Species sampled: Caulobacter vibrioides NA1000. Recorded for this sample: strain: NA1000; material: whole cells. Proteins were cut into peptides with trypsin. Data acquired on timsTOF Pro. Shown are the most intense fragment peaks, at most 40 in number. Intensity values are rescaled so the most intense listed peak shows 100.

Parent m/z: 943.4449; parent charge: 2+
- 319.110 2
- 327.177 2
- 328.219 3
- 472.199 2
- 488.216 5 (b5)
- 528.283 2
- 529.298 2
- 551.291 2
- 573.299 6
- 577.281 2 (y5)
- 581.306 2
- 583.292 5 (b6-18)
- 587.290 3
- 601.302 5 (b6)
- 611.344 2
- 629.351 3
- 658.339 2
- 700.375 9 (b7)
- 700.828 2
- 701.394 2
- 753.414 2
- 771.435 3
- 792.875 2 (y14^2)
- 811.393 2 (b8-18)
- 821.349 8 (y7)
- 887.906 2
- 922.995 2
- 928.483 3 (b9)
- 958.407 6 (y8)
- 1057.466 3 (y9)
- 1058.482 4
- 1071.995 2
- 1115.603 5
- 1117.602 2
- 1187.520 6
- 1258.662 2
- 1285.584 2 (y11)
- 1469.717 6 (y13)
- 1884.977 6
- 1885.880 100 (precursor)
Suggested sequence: LGMDALVEVHDEAEMAR
Probability: 0.99
Competing matches: n/a
Modifications: none | Formula: C78H128N22O28S2 | Theoretical neutral mass: 1884.8710 Da | Error: +2.3 ppm | Intensity explained: 69% | Bonds covered: 9 of 16 | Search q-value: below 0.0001 | Protein: Indole-3-glycerol phosphate synthase (trpC, B8GWP9) | Residues: 163-179 | Protein's organism: Caulobacter vibrioides | Observed mass: 1884.875 Da | Residues the ladder does not order: L1-M3, D11-E12, A13-R17